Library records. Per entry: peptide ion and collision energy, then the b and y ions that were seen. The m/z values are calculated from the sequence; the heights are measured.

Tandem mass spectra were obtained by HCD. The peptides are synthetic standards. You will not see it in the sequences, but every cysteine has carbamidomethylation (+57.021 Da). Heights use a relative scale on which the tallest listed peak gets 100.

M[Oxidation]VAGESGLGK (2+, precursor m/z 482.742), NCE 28
(147.11 9) = y(1)
(204.13 10) = y(2)
(247.11 34) = b(2)
(318.15 22) = b(3)
(374.24 4) = y(4)
(461.27 14) = y(5)
(590.31 7) = y(6)
(647.34 41) = y(7)
(718.37 100) = y(8)
(817.44 7) = y(9)

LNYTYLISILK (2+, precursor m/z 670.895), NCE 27
(147.11 7) = y(1)
(228.13 100) = b(2)
(260.20 10) = y(2)
(373.28 6) = y(3)
(391.20 18) = b(3)
(425.28 1) = y(7) 2+
(460.31 31) = y(4)
(475.80 1) = y(8) 2+
(492.25 7) = b(4)
(557.33 3) = y(9) 2+
(573.40 24) = y(5)
(614.35 1) = y(10) 2+
(655.31 3) = b(5)
(686.48 36) = y(6)
(768.39 3) = b(6)
(849.54 75) = y(7)
(881.48 2) = b(7)
(950.59 70) = y(8)
(968.51 1) = b(8)
(1113.66 80) = y(9)
(1227.70 17) = y(10)

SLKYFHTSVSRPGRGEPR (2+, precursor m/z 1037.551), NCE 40
(175.12 25) = y(1)
(201.12 4) = b(2)
(272.17 100) = y(2)
(329.22 9) = b(3)
(458.24 11) = y(4)
(492.28 29) = b(4)
(639.35 14) = b(5)
(768.41 12) = y(7)
(776.41 13) = b(6)
(877.46 8) = b(7)
(901.97 9) = b(16) 2+
(937.49 6) = y(16) 2+
(950.49 8) = b(17) 2+
(1011.54 6) = y(9)
(1306.69 4) = b(11)

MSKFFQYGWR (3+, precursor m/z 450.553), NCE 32
(175.12 50) = y(1)
(219.08 3) = b(2)
(291.15 5) = y(4) 2+
(361.20 16) = y(2)
(418.22 84) = y(3)
(494.24 5) = b(4)
(566.29 8) = y(8) 2+
(581.28 100) = y(4)
(609.81 10) = y(9) 2+
(641.31 6) = b(5)
(709.34 83) = y(5)
(769.37 5) = b(6)
(856.41 52) = y(6)
(1003.48 78) = y(7)

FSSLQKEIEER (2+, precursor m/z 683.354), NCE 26
(175.12 37) = y(1)
(235.11 10) = b(2)
(304.16 75) = y(2)
(435.22 9) = b(4)
(466.25 9) = y(7) 2+
(522.79 17) = y(8) 2+
(546.29 28) = y(4)
(566.30 100) = y(9) 2+
(609.82 72) = y(10) 2+
(675.33 79) = y(5)
(803.43 79) = y(6)
(820.42 10) = b(7)
(931.48 79) = y(7)
(1044.57 12) = y(8)
(1062.55 28) = b(9)
(1131.60 14) = y(9)